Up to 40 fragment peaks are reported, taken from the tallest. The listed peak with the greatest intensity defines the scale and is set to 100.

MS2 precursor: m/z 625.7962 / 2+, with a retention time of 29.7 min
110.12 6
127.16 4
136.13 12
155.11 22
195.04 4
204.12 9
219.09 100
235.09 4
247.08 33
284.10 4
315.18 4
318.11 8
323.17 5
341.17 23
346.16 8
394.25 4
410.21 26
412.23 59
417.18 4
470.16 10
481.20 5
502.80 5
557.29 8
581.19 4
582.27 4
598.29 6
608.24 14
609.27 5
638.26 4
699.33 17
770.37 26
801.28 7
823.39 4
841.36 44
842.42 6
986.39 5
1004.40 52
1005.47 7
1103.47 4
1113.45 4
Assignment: M(+15.99)VYAATQEHGK [99%]
Monoisotopic mass: 1249.5761 Da
Mass error: +1.4 ppm
Explained intensity: 81%
Bonds covered: 9 of 10
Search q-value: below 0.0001
Observed mass: 1249.578 Da
Order not fixed by the main ion series: G10-K11
Fragment assignments: {"y2": 204.12, "y3": 341.17, "y4": 470.16, "y5": 598.29, "y6": 699.33, "y7": 770.37, "y8": 841.36, "y9": 1004.40, "y9^2": 502.80, "y10": 1103.47, "b2": 247.08, "b3": 410.21, "b4": 481.20, "y3-H2O": 323.17, "y5-NH3": 581.19, "y8-H2O": 823.39, "y8-H2O^2": 412.23, "y9-H2O": 986.39, "a2": 219.09, "Imm-H": 110.12, "Imm-Y": 136.13, "y8 M+1": 842.42, "y9 M+1": 1005.47}

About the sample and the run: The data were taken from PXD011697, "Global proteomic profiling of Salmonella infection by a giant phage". Sample species: Salmonella phage SPN3US. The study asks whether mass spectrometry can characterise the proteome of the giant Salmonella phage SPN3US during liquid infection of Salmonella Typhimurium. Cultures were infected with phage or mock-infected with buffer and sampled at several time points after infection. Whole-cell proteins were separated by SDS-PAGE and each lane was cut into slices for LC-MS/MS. Experimental condition: material: cells; medium: M9CA medium with glucose. Cleavage enzyme: trypsin. MS/MS acquired on Orbitrap Fusion Lumos. Fragment masses are of low resolution, good to about 0.5 m/z.